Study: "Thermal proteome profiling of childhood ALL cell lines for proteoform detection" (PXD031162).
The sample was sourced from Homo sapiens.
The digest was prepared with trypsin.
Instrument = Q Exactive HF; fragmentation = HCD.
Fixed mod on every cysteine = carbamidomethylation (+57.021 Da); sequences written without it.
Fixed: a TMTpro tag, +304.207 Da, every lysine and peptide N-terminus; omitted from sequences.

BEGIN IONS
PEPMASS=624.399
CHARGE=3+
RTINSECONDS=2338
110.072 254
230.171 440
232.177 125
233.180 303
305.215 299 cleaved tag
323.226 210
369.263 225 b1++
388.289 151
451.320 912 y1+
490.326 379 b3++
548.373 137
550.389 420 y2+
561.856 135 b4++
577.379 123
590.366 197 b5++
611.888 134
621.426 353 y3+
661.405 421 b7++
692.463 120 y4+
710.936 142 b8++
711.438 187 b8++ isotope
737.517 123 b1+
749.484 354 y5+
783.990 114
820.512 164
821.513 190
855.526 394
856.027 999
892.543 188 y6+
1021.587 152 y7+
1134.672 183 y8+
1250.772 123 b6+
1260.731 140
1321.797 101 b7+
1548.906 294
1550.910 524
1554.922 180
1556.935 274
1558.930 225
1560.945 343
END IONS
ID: KLEE[+14.0157]GAAVK (prob. 90%)
Modifications: methylation on E4
Chemical formula: C66[13C]21H150N14[15N]6O23
Matched intensity: 47%
Bond coverage: 8 of 8
Protein match: CapZ-interacting protein (RCSD1, Q6JBY9)
Organism: Homo sapiens